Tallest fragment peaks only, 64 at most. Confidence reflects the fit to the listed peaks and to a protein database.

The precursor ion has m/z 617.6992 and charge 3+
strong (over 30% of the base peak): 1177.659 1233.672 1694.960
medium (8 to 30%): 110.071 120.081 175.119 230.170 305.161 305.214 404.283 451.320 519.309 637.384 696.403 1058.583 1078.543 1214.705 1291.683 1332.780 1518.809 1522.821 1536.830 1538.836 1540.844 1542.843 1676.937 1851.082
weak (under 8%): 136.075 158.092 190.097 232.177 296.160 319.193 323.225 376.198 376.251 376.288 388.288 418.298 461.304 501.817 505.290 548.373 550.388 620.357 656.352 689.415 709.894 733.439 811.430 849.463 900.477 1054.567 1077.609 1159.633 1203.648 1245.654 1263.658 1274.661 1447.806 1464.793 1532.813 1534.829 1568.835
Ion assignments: 451.320: y1 | 637.384: y3 | 319.193: y3²⁺ | 849.463: y5 | 1332.780: y9 | 1447.806: y10 | 404.283: b1 | 519.309: b2 | 620.357: b3 | 733.439: b4 | 501.817: b6²⁺ | 1214.705: b8 | 376.288: a1 | 1851.082: parent | 305.214: whole tag
Candidate peptides:
1. [TMTpro]-VN[Deamidated]TLIRPDGEK[TMTpro] - secure, 99%
PTMs: a TMTpro tag on the N-terminus, deamidation on N2 and a TMTpro tag on K11 | Elemental formula: C69[13C]14H141N17[15N]4O25 | Theoretical neutral mass: 1850.0759 Da | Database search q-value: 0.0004 | Protein match: Large ribosomal subunit protein uL23 (Rpl23a, P62751) | Location: 124-134

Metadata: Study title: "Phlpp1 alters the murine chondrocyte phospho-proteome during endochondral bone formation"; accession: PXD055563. The specimen is from Mus musculus. Digestion: trypsin. Instrument for these spectra: Orbitrap Fusion Lumos.